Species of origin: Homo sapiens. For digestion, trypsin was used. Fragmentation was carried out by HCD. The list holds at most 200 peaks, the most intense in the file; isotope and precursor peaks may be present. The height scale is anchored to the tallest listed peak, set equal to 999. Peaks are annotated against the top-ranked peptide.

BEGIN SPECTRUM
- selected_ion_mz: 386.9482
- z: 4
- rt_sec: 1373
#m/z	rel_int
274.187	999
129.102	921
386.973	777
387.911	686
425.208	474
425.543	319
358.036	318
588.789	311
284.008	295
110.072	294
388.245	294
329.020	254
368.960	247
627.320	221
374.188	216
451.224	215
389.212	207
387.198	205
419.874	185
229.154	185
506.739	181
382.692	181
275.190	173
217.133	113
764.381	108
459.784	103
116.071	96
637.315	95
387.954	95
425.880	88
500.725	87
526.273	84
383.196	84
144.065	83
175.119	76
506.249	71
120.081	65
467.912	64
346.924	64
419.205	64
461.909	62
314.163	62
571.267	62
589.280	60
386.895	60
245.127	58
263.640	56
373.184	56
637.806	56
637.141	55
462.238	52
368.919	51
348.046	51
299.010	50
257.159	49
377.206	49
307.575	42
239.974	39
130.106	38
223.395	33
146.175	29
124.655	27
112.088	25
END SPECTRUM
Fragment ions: 175.119 (y1), 274.187 (y2), 389.212 (y3), 526.273 (y4), 263.640 (y4^2+), 627.320 (y5), 314.163 (y5^2+), 764.381 (y6), 382.692 (y6^2+), 451.224 (y7^2+), 588.789 (y9^2+), 637.315 (y10^2+), 425.208 (y10^3+), 467.912 (y11^3+), 144.065 (b1), 257.159 (y2-NH3), 506.249 (y8-H2O^2+), 506.739 (y8-NH3^2+), 116.071 (a1), 217.133 (int. PF-CO), 245.127 (int. PF), 373.184 (int. PFQ), 110.072 (H immonium), 112.088 (R-NH3 immonium), 120.081 (F immonium), 275.190 (y2 M+1), 383.196 (y6^2+ M+1), 425.543 (y10^3+ M+1), 425.880 (y10^3+ M+2)
Candidate peptides:
#1 [+42.0106]-TKPFQHHTHDVR (confident)
Modifications: acetylation on the N-terminus | Elemental formula: C68H101N23O19 | Calculated monoisotopic mass: 1543.7644 Da | Intensity explained: 46% | Bonds covered: 10 of 11 | Protein's organism: Homo sapiens | Measured neutral mass: 1543.764 Da